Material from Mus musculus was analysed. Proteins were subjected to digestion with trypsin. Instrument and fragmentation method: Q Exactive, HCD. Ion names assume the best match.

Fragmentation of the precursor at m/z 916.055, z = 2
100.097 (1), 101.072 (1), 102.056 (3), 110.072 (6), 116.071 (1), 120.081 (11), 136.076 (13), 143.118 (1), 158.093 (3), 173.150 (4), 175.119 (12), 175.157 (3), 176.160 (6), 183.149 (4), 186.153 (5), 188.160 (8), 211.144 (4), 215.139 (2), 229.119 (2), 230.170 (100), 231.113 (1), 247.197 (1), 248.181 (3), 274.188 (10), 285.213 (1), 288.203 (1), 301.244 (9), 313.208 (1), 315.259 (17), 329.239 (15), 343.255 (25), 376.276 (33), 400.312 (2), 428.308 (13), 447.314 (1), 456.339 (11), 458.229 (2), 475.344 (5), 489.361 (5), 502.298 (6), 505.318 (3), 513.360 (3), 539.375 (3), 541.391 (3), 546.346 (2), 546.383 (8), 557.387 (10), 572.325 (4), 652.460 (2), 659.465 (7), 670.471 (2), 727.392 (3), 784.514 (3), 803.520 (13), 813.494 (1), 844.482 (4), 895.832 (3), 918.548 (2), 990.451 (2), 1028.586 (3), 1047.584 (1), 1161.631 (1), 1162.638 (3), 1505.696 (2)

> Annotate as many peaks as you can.
376.276 (y1), 489.361 (y2), 546.383 (y3), 659.465 (y4), 803.520 (y6), 918.548 (y7), 1047.584 (y8), 1161.631 (y9), 343.255 (b1), 456.339 (b2), 557.387 (b3), 670.471 (b4), 784.514 (b5), 1028.586 (b7), 539.375 (b3-H2O), 652.460 (b4-H2O), 315.259 (a1), 102.056 (imm. E), 230.170 (tag ion)

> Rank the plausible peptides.
(tmt)-ILTINEDGSLGLK(tmt)
Assignment confidence: 0.99

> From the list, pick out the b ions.
b1, b2, b3, b4, b5 and b7.

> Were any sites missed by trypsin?
None.

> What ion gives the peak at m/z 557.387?
The peak at m/z 557.387 comes from b3, that is, the first 3 residues (ILT), charge 1+.

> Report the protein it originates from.
Zinc finger protein 148 (Znf148, Q61624), residues 154 to 166; it is shared, with other genes numbering 1.